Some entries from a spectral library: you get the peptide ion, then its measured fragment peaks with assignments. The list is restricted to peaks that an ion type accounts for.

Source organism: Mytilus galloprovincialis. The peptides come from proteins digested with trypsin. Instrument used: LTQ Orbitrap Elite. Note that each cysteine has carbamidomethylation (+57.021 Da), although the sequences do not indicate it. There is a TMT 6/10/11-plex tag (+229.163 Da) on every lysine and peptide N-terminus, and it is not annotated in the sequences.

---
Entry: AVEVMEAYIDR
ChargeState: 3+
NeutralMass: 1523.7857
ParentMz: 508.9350
mz: [102.055, 104.053, 136.076, 175.119, 201.087, 230.171, 273.119, 301.207, 332.128, 372.280, 400.275, 403.230, 501.324, 529.317, 566.292, 600.390, 628.385, 637.332, 748.364, 766.378]
int: [95, 180, 262, 257, 68, 115, 126, 114, 52, 44, 286, 142, 131, 999, 151, 103, 463, 241, 60, 283]
ion: ["E immonium", "M immonium", "Y immonium", "y1", "int. EA", "intact tag", "y2-17", "b1", "int. MEA", "a2", "b2", "y3", "a3", "b3", "y4", "a4", "b4", "y5", "y6-18", "y6"]
ID confidence: 0.99

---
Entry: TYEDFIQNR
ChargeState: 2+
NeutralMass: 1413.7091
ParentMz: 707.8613
mz: [101.071, 120.081, 136.076, 175.119, 230.170, 272.135, 289.162, 303.223, 331.218, 392.144, 400.194, 408.140, 417.221, 494.282, 530.303, 623.322, 677.373, 738.351, 792.401, 857.425, 885.419, 921.447, 1084.504]
int: [54, 249, 221, 433, 987, 142, 66, 107, 154, 50, 89, 183, 67, 98, 53, 130, 473, 999, 160, 174, 292, 78, 76]
ion: ["Q immonium", "F immonium", "Y immonium", "y1", "intact tag", "y2-17", "y2", "a1", "b1", "int. EDF", "y3-17", "int. YED", "y3", "b2", "y4", "b3", "y5", "b4", "y6", "a5", "b5", "y7", "y8"]
ID confidence: 0.99

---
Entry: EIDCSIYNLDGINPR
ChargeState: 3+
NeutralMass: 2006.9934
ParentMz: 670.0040
mz: [133.043, 136.076, 175.119, 230.170, 255.144, 272.171, 285.155, 359.213, 369.188, 386.215, 400.183, 472.296, 556.318, 587.323, 719.354, 747.354, 784.426, 806.389, 816.376, 834.384, 898.474, 1061.532]
int: [90, 841, 130, 999, 314, 243, 69, 258, 172, 80, 68, 312, 579, 707, 127, 388, 99, 352, 353, 659, 292, 147]
ion: ["C(cam) immonium", "Y immonium", "y1", "intact tag", "y2-17", "y2", "int. GIN", "b1", "y3-17", "y3", "int. NLDG", "b2", "y5", "b3", "a4", "b4", "y7", "a5", "b5-18", "b5", "y8", "y9"]
ID confidence: 0.99

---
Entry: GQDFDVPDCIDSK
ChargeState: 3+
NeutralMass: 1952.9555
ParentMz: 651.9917
mz: [120.081, 133.043, 230.170, 373.117, 376.276, 415.249, 463.307, 530.276, 560.321, 578.334, 691.420, 792.372, 863.451, 891.442, 1245.542]
int: [190, 101, 500, 54, 170, 55, 115, 258, 125, 288, 99, 999, 73, 65, 90]
ion: ["F immonium", "C(cam) immonium", "intact tag", "int. PDC", "y1", "b2", "y2", "b3", "y3-18", "y3", "y4", "b5", "a6", "b6", "b9-18"]
ID confidence: 0.99